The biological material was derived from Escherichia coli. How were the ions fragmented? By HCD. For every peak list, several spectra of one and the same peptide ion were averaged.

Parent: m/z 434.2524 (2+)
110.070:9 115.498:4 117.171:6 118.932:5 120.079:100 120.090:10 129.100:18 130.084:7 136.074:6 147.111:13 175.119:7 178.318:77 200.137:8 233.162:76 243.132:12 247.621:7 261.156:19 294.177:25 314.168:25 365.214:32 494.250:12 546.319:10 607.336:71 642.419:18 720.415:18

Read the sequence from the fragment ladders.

For precursor m/z 434.2524 and charge 2+: neutral mass 866.490 Da.

For the y series, read from the C-terminus and start from water plus a proton (19.018):
y1 147.111: +128.093 = K
y2 294.177: +147.066 = F
y3 365.214: +71.037 = A
y4 494.250: +129.036 = E
y5 607.336: +113.086 = L/I
y6 720.415: +113.079 = L/I
The last y ion falls 147.08 short of MH+, which corresponds to F

This spectrum was matched to FIIEAFK, which has a computed mass of 866.490 Da. The mass differences alone cannot distinguish L from I.

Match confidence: confident
What each peak is: immonium F 120.079 | y(1)-H2O 129.100 | y(1)-NH3 130.084 | y(1) 147.111 | a(2) 233.162 | int IE 243.132 | b(2) 261.156 | y(2) 294.177 | int IEA 314.168 | y(3) 365.214 | y(4) 494.250 | y(5) 607.336 | y(6) 720.415